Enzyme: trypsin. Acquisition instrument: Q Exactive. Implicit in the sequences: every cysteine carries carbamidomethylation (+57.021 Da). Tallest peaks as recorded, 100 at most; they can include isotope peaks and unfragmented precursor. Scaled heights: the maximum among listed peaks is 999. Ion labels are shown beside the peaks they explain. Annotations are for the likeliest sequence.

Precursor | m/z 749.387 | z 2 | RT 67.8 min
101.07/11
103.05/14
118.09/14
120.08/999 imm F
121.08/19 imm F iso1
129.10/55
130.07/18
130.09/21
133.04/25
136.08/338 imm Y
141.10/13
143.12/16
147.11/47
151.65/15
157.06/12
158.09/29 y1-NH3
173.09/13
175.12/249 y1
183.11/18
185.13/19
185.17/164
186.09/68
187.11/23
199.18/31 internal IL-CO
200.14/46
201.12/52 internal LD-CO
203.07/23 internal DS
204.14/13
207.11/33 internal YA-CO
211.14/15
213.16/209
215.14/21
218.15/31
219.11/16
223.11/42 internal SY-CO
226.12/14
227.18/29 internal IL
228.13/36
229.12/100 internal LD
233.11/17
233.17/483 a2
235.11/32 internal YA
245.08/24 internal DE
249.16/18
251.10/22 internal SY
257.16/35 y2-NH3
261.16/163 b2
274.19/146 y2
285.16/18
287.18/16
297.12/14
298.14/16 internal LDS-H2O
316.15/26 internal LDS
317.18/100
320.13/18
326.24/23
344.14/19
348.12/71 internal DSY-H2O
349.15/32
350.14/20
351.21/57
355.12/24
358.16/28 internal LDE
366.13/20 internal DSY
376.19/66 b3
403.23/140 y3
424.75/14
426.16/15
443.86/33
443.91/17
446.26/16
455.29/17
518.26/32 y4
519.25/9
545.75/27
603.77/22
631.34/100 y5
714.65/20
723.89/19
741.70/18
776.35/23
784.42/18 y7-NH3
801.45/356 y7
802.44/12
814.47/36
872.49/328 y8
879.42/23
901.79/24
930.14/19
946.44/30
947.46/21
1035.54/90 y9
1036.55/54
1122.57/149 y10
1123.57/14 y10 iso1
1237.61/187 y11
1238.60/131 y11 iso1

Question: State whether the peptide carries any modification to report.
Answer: No, none to report.

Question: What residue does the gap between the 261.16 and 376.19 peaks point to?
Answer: Spacing 115.03 -> aspartate (D), residue mass 115.03.

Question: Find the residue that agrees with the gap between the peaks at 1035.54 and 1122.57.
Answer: A gap of 87.03 fits serine (S), residue mass 87.03.

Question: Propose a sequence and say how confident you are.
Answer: FLDSYAGILDEVR (confidence 0.99)

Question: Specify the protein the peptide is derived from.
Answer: DNA repair protein RecN (HMPREF9195_01881, A0AA87NKW4, Treponema medium), residues 147 to 159.

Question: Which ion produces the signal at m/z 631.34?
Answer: What appears at m/z 631.34 is y5, namely the last 5 residues (LDEVR), charge 1+.